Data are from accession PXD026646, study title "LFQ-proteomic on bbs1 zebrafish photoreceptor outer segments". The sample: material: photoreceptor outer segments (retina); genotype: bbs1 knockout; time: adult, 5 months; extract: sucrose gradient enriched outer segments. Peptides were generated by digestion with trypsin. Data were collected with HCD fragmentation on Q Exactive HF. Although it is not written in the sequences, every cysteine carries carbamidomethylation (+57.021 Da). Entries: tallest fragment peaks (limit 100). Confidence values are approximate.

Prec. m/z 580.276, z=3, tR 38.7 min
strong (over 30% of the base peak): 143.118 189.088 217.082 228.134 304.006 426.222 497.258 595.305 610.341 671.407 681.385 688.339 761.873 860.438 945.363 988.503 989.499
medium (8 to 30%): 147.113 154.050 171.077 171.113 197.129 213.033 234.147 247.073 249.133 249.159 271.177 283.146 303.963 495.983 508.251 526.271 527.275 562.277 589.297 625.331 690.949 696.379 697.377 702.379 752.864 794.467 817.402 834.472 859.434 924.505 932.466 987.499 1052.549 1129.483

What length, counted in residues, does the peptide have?
15 residues in total.

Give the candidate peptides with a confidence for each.
SEFGEHEEIALAHNR (very high)

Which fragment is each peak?
a2 at 189.09, b2 at 217.08, y4++ at 249.13, y3 at 426.22, y4 at 497.26, y13+++ at 508.25, y10++ at 595.31, y5 at 610.34, y6 at 681.39, y12++ at 688.34, y13-H2O++ at 752.86, y13++ at 761.87, y7 at 794.47, y14-H2O++ at 817.40, b8 at 945.36, y9 at 1052.55, b10 at 1129.48